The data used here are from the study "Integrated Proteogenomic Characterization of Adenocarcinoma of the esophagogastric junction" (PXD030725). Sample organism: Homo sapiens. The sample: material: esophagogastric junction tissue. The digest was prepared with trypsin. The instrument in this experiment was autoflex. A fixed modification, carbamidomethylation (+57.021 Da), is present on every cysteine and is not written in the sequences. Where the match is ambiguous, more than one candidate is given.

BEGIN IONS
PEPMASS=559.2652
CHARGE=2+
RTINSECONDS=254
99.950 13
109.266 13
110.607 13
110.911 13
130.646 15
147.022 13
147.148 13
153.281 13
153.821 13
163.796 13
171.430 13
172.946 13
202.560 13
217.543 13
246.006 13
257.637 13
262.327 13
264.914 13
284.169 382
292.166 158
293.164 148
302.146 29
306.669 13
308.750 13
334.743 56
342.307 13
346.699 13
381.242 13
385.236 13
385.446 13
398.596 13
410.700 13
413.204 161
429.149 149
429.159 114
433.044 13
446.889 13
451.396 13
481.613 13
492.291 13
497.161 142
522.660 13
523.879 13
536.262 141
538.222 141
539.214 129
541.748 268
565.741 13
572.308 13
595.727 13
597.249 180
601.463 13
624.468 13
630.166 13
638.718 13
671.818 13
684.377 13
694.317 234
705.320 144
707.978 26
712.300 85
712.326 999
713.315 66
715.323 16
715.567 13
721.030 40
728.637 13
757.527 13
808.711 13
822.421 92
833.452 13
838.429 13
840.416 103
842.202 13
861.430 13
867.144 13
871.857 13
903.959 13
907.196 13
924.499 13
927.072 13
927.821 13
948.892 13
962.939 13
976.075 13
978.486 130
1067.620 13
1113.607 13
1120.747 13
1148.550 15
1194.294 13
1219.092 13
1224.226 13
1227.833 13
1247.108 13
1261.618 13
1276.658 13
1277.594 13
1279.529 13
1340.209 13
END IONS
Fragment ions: y2 at 284.169 | int. PSDE at 429.159 | y6-H2O at 694.317 | b7 at 705.320 | y6 at 712.326 | y7-H2O at 822.421 | y7 at 840.416
Top hit: GGYKPSDEHK
Conf.: 30%
Other possibilities: other (70%)
Precursor neutral mass: 1116.516 Da